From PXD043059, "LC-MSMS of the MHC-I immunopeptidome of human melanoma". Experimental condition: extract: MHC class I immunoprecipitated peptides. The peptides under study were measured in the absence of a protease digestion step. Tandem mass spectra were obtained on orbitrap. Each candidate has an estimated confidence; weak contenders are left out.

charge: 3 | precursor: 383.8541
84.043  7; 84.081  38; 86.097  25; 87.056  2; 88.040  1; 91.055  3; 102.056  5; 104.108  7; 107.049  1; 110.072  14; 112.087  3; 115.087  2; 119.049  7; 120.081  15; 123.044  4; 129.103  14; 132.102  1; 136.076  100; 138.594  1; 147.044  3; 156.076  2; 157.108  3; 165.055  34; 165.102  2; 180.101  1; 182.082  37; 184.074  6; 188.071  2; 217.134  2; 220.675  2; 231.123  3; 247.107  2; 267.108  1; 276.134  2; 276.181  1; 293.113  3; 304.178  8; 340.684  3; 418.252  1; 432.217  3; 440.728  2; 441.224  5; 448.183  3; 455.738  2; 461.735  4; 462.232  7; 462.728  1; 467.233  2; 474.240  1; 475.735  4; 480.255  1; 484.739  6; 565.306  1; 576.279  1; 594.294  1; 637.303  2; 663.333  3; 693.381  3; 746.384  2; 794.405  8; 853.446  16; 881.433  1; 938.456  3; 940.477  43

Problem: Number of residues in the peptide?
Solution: It contains 9 residues.

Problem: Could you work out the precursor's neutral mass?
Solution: It is 1148.540 Da, since (m/z − 1.00728) × 3 gives that value.

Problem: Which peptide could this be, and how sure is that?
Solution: RFYGRNSSY 0.99

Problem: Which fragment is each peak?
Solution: 182.08 = y1, 304.18 = b2, 467.23 = b3, 340.68 = b5++, 794.41 = b6, 881.43 = b7, 441.22 = b7++, 484.74 = b8++, 663.33 = b5-NH3, 432.22 = b7-H2O++, 475.74 = b8-H2O++, 276.18 = a2, 853.45 = a7, 87.06 = imm(N), 112.09 = imm(R-NH3), 120.08 = imm(F), 136.08 = imm(Y)